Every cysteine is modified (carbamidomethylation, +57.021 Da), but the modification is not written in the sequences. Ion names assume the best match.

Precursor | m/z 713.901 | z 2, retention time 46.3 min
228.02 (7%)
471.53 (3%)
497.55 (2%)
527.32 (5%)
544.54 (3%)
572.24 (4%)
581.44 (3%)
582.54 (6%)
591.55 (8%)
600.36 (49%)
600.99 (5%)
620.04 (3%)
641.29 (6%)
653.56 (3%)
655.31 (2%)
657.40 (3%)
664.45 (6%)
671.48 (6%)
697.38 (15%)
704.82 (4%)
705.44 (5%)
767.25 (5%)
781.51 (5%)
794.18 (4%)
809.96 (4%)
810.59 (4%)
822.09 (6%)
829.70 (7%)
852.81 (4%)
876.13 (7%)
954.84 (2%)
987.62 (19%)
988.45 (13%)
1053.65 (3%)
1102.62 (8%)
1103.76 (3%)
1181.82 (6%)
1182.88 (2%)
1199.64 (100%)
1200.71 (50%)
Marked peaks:
- y5, 544.54
- y8, 829.70
- y10, 987.62
- y11, 1102.62
- y12, 1199.64
- y12^2, 600.36
- y13^2, 664.45
- y5-17, 527.32
- b6-17, 581.44
- y10+i, 988.45
- y11+i, 1103.76
- y12+i, 1200.71
Hits:
#1 VKPDGTGVELANVK (very strong)
Molecular formula: C62H107N17O21
Theoretical neutral mass: 1425.7827 Da
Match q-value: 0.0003
Neutral mass: 1425.787 Da

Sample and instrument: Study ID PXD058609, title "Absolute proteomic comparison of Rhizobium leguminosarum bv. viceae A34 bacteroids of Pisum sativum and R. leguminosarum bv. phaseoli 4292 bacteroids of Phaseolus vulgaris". Recorded for this sample: material: root nodule bacteroids. The digestion used trypsin. The spectra come from LTQ Orbitrap, and fragmentation was by CID. Expect fragment mass errors of up to 0.5 m/z.